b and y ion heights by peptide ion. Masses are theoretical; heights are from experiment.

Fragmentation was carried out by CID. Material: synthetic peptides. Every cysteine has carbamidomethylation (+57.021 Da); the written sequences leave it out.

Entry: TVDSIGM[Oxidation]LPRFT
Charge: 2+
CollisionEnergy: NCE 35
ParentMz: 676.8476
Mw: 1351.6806
mzs: [201.123, 267.134, 316.150, 403.182, 423.235, 475.760, 516.266, 519.276, 520.288, 543.784, 573.288, 576.790, 617.318, 626.324, 633.372, 720.323, 780.407, 833.407, 837.429, 930.460, 950.513, 1037.545, 1086.561, 1152.572]
intensities: [2, 3, 7, 5, 6, 2, 8, 8, 100, 10, 4, 17, 37, 6, 27, 7, 12, 35, 86, 3, 10, 11, 6, 26]
annotation: ["b2", "y2", "b3", "b4", "y3", "y8²⁺", "b5", "y9²⁺", "y4", "b10²⁺", "b6", "y10²⁺", "b11²⁺", "y11²⁺", "y5", "b7", "y6", "b8", "y7", "b9", "y8", "y9", "b10", "y10"]

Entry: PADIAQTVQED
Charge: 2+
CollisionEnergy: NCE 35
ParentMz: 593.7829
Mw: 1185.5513
mzs: [263.087, 284.124, 391.146, 397.208, 468.245, 490.214, 596.304, 697.352, 719.321, 790.358, 796.420, 903.442, 924.479, 1053.521]
intensities: [17, 14, 100, 19, 25, 31, 3, 33, 56, 39, 94, 6, 47, 11]
annotation: ["y2", "b3", "y3", "b4", "b5", "y4", "b6", "b7", "y6", "y7", "b8", "y8", "b9", "b10"]

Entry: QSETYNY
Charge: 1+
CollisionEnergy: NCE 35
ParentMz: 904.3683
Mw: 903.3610
mzs: [296.124, 345.140, 446.188, 459.187, 560.235, 609.251, 689.278, 723.294, 776.310]
intensities: [10, 10, 29, 17, 31, 73, 47, 100, 5]
annotation: ["y2", "b3", "b4", "y3", "y4", "b5", "y5", "b6", "y6"]

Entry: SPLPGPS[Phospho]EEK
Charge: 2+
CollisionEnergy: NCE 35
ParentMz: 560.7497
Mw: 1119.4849
mzs: [185.092, 276.155, 298.176, 395.229, 405.198, 412.165, 452.250, 468.707, 517.234, 549.303, 572.196, 669.249, 716.302, 726.271, 823.323, 845.344, 936.407, 974.387]
intensities: [7, 11, 49, 5, 2, 6, 11, 38, 10, 5, 2, 3, 1, 25, 100, 6, 5, 3]
annotation: ["b2", "y2", "b3", "b4", "y3", "y7²⁺", "b5", "y8²⁺", "y9²⁺", "b6", "y4", "y5", "b7", "y6", "y7", "b8", "y8", "b9"]

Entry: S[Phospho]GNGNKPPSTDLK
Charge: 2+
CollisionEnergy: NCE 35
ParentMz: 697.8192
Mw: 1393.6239
mzs: [225.027, 260.197, 339.070, 375.224, 396.091, 443.256, 460.187, 476.271, 500.277, 510.134, 510.711, 528.788, 563.304, 568.224, 585.809, 614.320, 624.766, 638.229, 660.356, 735.282, 757.409, 885.504, 919.367, 999.547, 1020.415, 1056.568, 1135.442, 1248.526]
intensities: [1, 41, 39, 6, 4, 1, 1, 4, 3, 8, 2, 9, 2, 13, 16, 35, 5, 7, 7, 2, 100, 8, 2, 5, 6, 5, 36, 7]
annotation: ["b2", "y2", "b3", "y3", "b4", "y8²⁺", "b9²⁺", "y4", "y9²⁺", "b5", "b10²⁺", "y10²⁺", "y5", "b11²⁺", "y11²⁺", "y12²⁺", "b12²⁺", "b6", "y6", "b7", "y7", "y8", "b9", "y9", "b10", "y10", "b11", "b12"]

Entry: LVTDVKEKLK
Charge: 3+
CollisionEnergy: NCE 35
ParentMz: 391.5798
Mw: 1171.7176
mzs: [213.160, 372.753, 429.234, 430.266, 480.790, 517.334, 530.324]
intensities: [11, 52, 10, 3, 100, 1, 22]
annotation: ["b2", "y6²⁺", "b4", "y7²⁺", "y8²⁺", "y4", "y9²⁺"]

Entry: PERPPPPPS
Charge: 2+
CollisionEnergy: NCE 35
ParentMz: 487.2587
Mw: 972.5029
mzs: [203.103, 227.103, 289.158, 300.155, 337.685, 383.204, 386.211, 397.208, 434.737, 438.732, 480.257, 494.261, 577.309, 674.362, 771.415, 876.457]
intensities: [3, 1, 5, 7, 20, 3, 33, 3, 16, 100, 8, 5, 3, 5, 2, 24]
annotation: ["y2", "b2", "b5²⁺", "y3", "b6²⁺", "b3", "b7²⁺", "y4", "b8²⁺", "y8²⁺", "b4", "y5", "b5", "b6", "b7", "y8"]

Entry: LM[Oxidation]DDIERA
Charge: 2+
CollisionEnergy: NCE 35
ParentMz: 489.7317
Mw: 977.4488
mzs: [246.156, 261.127, 375.199, 376.154, 433.190, 445.208, 603.310, 604.265, 718.337, 733.307, 865.372]
intensities: [9, 15, 16, 10, 20, 19, 13, 7, 100, 2, 9]
annotation: ["y2", "b2", "y3", "b3", "y7²⁺", "b7²⁺", "y5", "b5", "y6", "b6", "y7"]

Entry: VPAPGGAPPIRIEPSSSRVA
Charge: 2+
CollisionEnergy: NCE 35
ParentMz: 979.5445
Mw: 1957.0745
mzs: [422.240, 432.257, 519.289, 550.298, 551.304, 647.351, 703.373, 704.899, 740.418, 744.404, 768.928, 797.439, 807.436, 832.416, 845.965, 857.488, 881.484, 885.487, 930.010, 935.021, 945.500, 1013.589, 1126.673, 1255.716, 1311.738, 1408.791, 1439.801, 1526.833, 1613.865]
intensities: [1, 2, 2, 6, 2, 1, 100, 37, 5, 2, 3, 3, 1, 5, 48, 2, 36, 66, 15, 21, 12, 5, 4, 99, 1, 4, 1, 2, 2]
annotation: ["b5", "y4", "y5", "b7", "y10²⁺", "b8", "y7", "y13²⁺", "y14²⁺", "b9", "y15²⁺", "y16²⁺", "b17²⁺", "y8", "y17²⁺", "b10", "y18²⁺", "b18²⁺", "y19²⁺", "b19²⁺", "y9", "b11", "b12", "b13", "y12", "y13", "b15", "b16", "b17"]

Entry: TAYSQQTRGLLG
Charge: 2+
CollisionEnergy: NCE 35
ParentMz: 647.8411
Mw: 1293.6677
mzs: [189.123, 336.155, 359.229, 497.241, 515.330, 551.246, 553.783, 561.799, 610.325, 616.378, 679.305, 744.436, 780.352, 872.495, 936.453, 959.527, 993.475, 1106.559, 1122.590]
intensities: [4, 2, 2, 7, 6, 2, 61, 15, 100, 6, 2, 5, 2, 2, 10, 6, 3, 32, 2]
annotation: ["y2", "b3", "y4", "b9²⁺", "y5", "b5", "b10²⁺", "y10²⁺", "b11²⁺", "y6", "b6", "y7", "b7", "y8", "b8", "y9", "b9", "b10", "y10"]

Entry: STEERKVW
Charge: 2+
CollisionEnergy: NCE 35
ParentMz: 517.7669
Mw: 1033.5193
mzs: [189.087, 205.097, 302.140, 304.166, 318.130, 359.206, 366.188, 415.722, 423.727, 432.261, 447.172, 474.251, 588.362, 603.273, 717.404, 731.368, 830.437, 846.447]
intensities: [9, 32, 7, 12, 4, 9, 5, 100, 23, 7, 5, 14, 16, 5, 12, 32, 38, 14]
annotation: ["b2", "y1", "b5²⁺", "y2", "b3", "y5²⁺", "b6²⁺", "b7²⁺", "y6²⁺", "y3", "b4", "y7²⁺", "y4", "b5", "y5", "b6", "b7", "y6"]

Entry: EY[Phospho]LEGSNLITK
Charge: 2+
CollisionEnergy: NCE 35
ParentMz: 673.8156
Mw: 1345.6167
mzs: [248.160, 361.245, 373.080, 474.329, 486.164, 487.779, 588.372, 609.294, 615.206, 732.425, 861.468, 873.303, 974.552, 986.387, 1099.471, 1200.518]
intensities: [22, 19, 5, 12, 6, 2, 20, 4, 9, 100, 45, 2, 25, 3, 5, 4]
annotation: ["y2", "y3", "b2", "y4", "b3", "y9²⁺", "y5", "y10²⁺", "b4", "y7", "y8", "b7", "y9", "b8", "b9", "b10"]

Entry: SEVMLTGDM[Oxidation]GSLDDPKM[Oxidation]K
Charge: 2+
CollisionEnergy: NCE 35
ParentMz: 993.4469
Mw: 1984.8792
mzs: [294.148, 316.150, 447.191, 519.296, 560.275, 634.323, 661.323, 718.344, 749.350, 770.355, 833.371, 835.875, 846.876, 862.434, 885.410, 920.394, 949.466, 980.406, 1006.487, 1037.428, 1153.523, 1237.544, 1268.550, 1325.571, 1352.571, 1426.619, 1467.598, 1539.703]
intensities: [2, 5, 2, 100, 5, 18, 7, 5, 9, 5, 9, 16, 5, 16, 11, 5, 16, 2, 5, 7, 27, 5, 2, 18, 23, 18, 86, 5]
annotation: ["y2", "b3", "b4", "y4", "b5", "y5", "b6", "b7", "y6", "y14²⁺", "b8", "y15²⁺", "b16²⁺", "y7", "y16²⁺", "b17²⁺", "y8", "b9", "y9", "b10", "y10", "b12", "y11", "y12", "b13", "y13", "b14", "y14"]

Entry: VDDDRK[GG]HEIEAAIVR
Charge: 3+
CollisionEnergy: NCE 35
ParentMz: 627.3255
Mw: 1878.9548
mzs: [215.103, 274.187, 330.130, 386.240, 387.271, 422.201, 445.157, 450.761, 458.309, 490.731, 519.291, 529.346, 555.252, 601.258, 611.794, 640.359, 658.388, 676.315, 711.834, 718.410, 747.353, 771.472, 775.924, 803.895, 833.437, 843.396, 853.429, 890.950, 900.515, 980.454, 1037.574, 1109.497]
intensities: [6, 4, 4, 2, 12, 2, 12, 2, 27, 60, 15, 58, 100, 23, 77, 13, 90, 58, 17, 40, 25, 92, 23, 23, 35, 10, 21, 17, 46, 8, 4, 4]
annotation: ["b2", "y2", "b3", "y7²⁺", "y3", "b6²⁺", "b4", "y8²⁺", "y4", "b7²⁺", "y9²⁺", "y5", "b8²⁺", "b5", "b9²⁺", "y10²⁺", "y6", "b10²⁺", "b11²⁺", "y11²⁺", "b12²⁺", "y7", "y12²⁺", "b13²⁺", "y13²⁺", "b6", "b14²⁺", "y14²⁺", "y8", "b7", "y9", "b8"]